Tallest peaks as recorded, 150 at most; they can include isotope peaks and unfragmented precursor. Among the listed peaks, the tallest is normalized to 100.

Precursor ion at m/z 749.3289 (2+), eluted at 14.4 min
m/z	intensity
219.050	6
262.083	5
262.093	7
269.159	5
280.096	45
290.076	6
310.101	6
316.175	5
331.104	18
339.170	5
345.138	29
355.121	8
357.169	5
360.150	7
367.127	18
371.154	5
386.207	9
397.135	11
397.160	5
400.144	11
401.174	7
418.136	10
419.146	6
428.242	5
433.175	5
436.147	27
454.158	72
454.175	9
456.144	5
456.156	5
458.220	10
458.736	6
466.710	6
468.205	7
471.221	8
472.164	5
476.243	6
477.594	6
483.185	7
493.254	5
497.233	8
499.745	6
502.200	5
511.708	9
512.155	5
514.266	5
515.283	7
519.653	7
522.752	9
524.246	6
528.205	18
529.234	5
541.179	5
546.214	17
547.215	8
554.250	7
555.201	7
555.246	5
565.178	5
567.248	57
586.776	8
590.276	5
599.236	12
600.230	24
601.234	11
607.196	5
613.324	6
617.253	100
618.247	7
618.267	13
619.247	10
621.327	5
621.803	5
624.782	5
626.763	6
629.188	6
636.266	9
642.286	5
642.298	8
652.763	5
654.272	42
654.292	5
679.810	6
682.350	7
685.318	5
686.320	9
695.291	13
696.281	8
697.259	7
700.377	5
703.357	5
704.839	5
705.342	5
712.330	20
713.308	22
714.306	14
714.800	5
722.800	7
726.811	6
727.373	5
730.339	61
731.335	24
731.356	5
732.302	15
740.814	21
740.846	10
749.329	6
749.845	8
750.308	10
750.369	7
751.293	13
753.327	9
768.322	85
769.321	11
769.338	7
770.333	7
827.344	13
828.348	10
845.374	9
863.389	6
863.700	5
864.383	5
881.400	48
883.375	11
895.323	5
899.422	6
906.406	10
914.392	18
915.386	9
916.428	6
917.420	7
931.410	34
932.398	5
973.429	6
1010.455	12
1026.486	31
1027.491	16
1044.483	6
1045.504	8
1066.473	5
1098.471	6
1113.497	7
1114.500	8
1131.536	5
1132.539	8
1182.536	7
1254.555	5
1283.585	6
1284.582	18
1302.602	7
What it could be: {"SEQSNAINSISSTC(cam)": "99%"}
Monoisotopic mass: 1496.6413 Da; Precursor mass error: +1.3 ppm; Backbone bonds with an ion: 10 of 13; Source protein: Family 17 glucosidase (DAPK24_045580, A0AAV5R9C2); Taxon: Pichia kluyveri; Measured neutral mass: 1496.643 Da; Cleavage: one end was not made by the enzyme; Residues the ladder does not order: S1-Q3, T13-C14
Peak annotations: y2-H2O (262.083); y2 (280.096); b3 (345.138); y3 (367.127); y4-H2O (436.147); y4 (454.158); b5-H2O (528.205); b5 (546.214); b5 M+1 (547.215); y5 (567.248); b6-H2O (599.236); b6-NH3 (600.230); b6-NH3 M+1 (601.234); b6 (617.253); y6-H2O (636.266); y6 (654.272); b7-H2O (712.330); b7-NH3 (713.308); b7-NH3 M+1 (714.306); b7 (730.339); parent-NH3++ (740.814); parent++ (749.329); y7-NH3 (751.293); y7 (768.322); y7 M+1 (769.321); b8-NH3 (827.344); b8-NH3 M+1 (828.348); y8-H2O (863.389); y8 (881.400); b9-NH3 (914.392); b9 (931.410); b10-H2O (1026.486); b10-H2O M+1 (1027.491); b10 (1044.483); y10 (1066.473); b11-H2O (1113.497); b11-NH3 (1114.500); b11 (1131.536); b13-NH3 (1302.602)

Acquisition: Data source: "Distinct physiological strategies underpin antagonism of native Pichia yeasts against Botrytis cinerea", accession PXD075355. Species listed for the study: Pichia kudriavzevii and Pichia kluyveri. The study examines the physiological strategies by which native Pichia yeasts antagonise the grey mould fungus Botrytis cinerea. Proteomes of Pichia kluyveri and Pichia kudriavzevii grown in mono-culture were profiled by label-free proteomics; only one run per species is deposited here. Experimental condition: material: cells from culture; treatment: mono-culture. Digest: trypsin. The experiment used timsTOF Pro as its mass spectrometer.